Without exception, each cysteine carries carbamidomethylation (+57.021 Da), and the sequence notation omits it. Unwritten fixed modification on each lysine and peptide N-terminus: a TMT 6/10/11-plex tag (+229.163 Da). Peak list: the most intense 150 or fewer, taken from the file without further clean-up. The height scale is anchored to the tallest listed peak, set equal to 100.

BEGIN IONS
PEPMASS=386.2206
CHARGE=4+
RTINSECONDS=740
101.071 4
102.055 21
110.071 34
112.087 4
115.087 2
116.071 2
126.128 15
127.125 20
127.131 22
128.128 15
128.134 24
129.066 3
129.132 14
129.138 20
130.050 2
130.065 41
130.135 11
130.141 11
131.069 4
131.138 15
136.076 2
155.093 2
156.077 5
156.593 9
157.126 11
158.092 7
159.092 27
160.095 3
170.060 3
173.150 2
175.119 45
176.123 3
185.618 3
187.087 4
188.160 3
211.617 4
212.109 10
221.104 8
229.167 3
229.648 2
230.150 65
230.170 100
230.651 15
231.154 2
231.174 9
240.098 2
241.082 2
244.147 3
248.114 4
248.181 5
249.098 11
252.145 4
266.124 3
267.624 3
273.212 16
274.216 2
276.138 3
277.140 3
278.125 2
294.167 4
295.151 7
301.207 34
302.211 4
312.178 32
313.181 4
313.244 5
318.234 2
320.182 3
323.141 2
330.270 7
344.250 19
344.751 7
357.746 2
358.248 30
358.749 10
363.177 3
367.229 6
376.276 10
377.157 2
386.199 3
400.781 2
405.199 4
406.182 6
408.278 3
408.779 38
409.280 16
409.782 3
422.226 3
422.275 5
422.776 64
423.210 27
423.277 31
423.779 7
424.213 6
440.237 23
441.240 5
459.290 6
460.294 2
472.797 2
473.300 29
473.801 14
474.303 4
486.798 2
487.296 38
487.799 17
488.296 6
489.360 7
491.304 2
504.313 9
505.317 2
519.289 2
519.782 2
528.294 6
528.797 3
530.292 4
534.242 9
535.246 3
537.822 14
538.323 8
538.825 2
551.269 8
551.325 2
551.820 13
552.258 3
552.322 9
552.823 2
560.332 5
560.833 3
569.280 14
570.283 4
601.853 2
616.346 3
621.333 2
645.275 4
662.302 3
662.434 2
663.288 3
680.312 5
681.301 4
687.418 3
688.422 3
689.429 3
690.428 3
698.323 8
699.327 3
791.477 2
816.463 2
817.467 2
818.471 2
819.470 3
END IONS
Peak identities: Imm-Q (101.071), Imm-E (102.055), Imm-H (110.071), Imm-R-17 (112.087), reporter (126.128), reporter (127.125), reporter (127.131), reporter (128.128), reporter (128.134), reporter (129.132), reporter (129.138), reporter (130.135), reporter (130.141), reporter (131.138), y2(2+) (156.593), y1-17 (158.092), Imm-W (159.092), Imm-W M+1 (160.095), y1 (175.119), y1 M+1 (176.123), y3-17(2+) (212.109), cleaved tag (230.170), cleaved tag M+1 (231.174), internal-QH (266.124), a1 (273.212), a1 M+1 (274.216), y4-18(2+) (276.138), y2-18 (294.167), y2-17 (295.151), b1 (301.207), b1 M+1 (302.211), y2 (312.178), y2 M+1 (313.181), y3-18 (422.226), b3(2+) (422.776), y3-17 (423.210), b3(2+) M+1 (423.277), b3(2+) M+2 (423.779), y3-17 M+1 (424.213), y3 (440.237), y3 M+1 (441.240), a2 (459.290), a2 M+1 (460.294), y6-18(2+) (519.289), y6-17(2+) (519.782), y6(2+) (528.294), y6(2+) M+1 (528.797), y4-18 (551.269), b5(2+) (551.820), y4-17 (552.258), b5(2+) M+1 (552.322), b5(2+) M+2 (552.823), y4 (569.280), y4 M+1 (570.283), y7(2+) (621.333), y5-18 (680.312), y5-17 (681.301), y5 (698.323), y5 M+1 (699.327)
Potential peptides:
- AWKEEQHR (prob. 99%)
PTMs: only the fixed ones; Formula: C63[13C]8H110N18[15N]2O18; Theoretical neutral mass: 1540.8516 Da; Precursor error: +1.1 ppm; Intensity explained: 56%; Backbone bonds with an ion: 7 of 7; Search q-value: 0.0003; Protein match: Sperm-associated antigen 17 (SPAG17, Q6Q759); Location: 939-946; Taxon: Homo sapiens; Neutral mass: 1540.853 Da

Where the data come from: The sample analysed here came from Homo sapiens. Recorded for this sample: material: sperm from semen; clinical group: normal. Protease: trypsin. Measured on Orbitrap Fusion (HCD).